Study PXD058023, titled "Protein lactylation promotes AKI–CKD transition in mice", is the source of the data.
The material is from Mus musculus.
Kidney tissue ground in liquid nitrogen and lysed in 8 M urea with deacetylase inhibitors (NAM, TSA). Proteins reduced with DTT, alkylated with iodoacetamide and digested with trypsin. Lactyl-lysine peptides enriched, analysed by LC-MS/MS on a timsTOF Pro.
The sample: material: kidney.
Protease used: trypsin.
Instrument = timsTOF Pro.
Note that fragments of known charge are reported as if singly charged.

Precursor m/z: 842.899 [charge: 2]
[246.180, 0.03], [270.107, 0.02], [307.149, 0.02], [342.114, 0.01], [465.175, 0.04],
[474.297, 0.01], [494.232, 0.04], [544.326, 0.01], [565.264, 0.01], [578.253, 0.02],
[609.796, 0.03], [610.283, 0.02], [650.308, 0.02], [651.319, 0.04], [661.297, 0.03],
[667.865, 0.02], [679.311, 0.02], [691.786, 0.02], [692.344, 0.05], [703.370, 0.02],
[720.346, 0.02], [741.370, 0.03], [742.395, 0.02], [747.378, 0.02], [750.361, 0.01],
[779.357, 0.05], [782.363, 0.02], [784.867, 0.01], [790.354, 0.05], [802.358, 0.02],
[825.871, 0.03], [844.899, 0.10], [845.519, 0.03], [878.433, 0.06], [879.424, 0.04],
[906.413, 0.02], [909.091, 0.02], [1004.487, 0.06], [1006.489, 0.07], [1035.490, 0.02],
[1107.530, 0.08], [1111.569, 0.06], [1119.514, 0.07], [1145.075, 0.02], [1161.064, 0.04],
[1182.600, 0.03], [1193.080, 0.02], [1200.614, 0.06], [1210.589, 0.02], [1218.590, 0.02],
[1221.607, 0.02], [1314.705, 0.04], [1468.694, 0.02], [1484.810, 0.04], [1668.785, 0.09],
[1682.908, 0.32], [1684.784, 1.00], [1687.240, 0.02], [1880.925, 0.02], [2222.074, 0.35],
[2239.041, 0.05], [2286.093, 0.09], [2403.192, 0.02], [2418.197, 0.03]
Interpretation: WDYLTQVEK[hydroxyisobutyryl]EC[Carbamidomethyl]K - 0.35 or something unlisted - 0.65
Marked peaks:
[246.180, 0.03] none, [270.107, 0.02] none, [307.149, 0.02] y2, [342.114, 0.01] none, [465.175, 0.04] b3,
[474.297, 0.01] none, [494.232, 0.04] none, [544.326, 0.01] none, [565.264, 0.01] none, [578.253, 0.02] b4,
[609.796, 0.03] none, [610.283, 0.02] none, [650.308, 0.02] y4, [651.319, 0.04] none, [661.297, 0.03] b5-H2O,
[667.865, 0.02] none, [679.311, 0.02] b5, [691.786, 0.02] none, [692.344, 0.05] y10 2+, [703.370, 0.02] none,
[720.346, 0.02] none, [741.370, 0.03] none, [742.395, 0.02] none, [747.378, 0.02] none, [750.361, 0.01] none,
[779.357, 0.05] y5, [782.363, 0.02] none, [784.867, 0.01] none, [790.354, 0.05] b6-NH3, [802.358, 0.02] none,
[825.871, 0.03] none, [844.899, 0.10] none, [845.519, 0.03] none, [878.433, 0.06] y6, [879.424, 0.04] none,
[906.413, 0.02] none, [909.091, 0.02] none, [1004.487, 0.06] none, [1006.489, 0.07] y7, [1035.490, 0.02] b8,
[1107.530, 0.08] y8, [1111.569, 0.06] none, [1119.514, 0.07] none, [1145.075, 0.02] none, [1161.064, 0.04] none,
[1182.600, 0.03] none, [1193.080, 0.02] none, [1200.614, 0.06] none, [1210.589, 0.02] none, [1218.590, 0.02] none,
[1221.607, 0.02] none, [1314.705, 0.04] none, [1468.694, 0.02] none, [1484.810, 0.04] none, [1668.785, 0.09] none,
[1682.908, 0.32] none, [1684.784, 1.00] precursor, [1687.240, 0.02] none, [1880.925, 0.02] none, [2222.074, 0.35] none,
[2239.041, 0.05] none, [2286.093, 0.09] none, [2403.192, 0.02] none, [2418.197, 0.03] none